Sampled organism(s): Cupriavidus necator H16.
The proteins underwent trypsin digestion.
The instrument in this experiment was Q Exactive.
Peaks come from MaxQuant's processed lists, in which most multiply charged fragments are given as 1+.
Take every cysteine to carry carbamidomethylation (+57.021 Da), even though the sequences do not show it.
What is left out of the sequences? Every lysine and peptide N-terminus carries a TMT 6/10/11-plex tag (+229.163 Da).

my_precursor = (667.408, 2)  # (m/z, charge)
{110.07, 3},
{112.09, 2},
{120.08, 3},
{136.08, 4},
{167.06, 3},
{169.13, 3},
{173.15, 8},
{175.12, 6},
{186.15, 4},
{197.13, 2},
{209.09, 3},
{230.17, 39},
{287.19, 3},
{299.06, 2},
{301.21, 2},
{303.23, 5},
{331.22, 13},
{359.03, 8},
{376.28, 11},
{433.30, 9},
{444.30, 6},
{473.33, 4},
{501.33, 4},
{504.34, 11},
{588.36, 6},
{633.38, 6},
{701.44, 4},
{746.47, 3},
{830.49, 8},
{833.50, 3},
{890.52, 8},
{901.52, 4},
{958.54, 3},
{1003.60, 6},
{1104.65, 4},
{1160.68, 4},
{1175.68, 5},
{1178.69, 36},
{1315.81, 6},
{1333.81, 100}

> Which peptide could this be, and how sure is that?
1. TLGSLEAGK (prob. 99%)

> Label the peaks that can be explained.
mz,ion
376.28,y1
433.30,y2
504.34,y3
633.38,y4
746.47,y5
833.50,y6
890.52,y7
1003.60,y8
331.22,b1
444.30,b2
501.33,b3
588.36,b4
701.44,b5
830.49,b6
901.52,b7
958.54,b8
303.23,a1
473.33,a3
1333.81,parent
230.17,intact tag

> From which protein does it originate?
Amidohydrolase (E6A55_31655, A0AAF1D4P8), residues 509 to 517 (other genes whose proteins hold it: 1).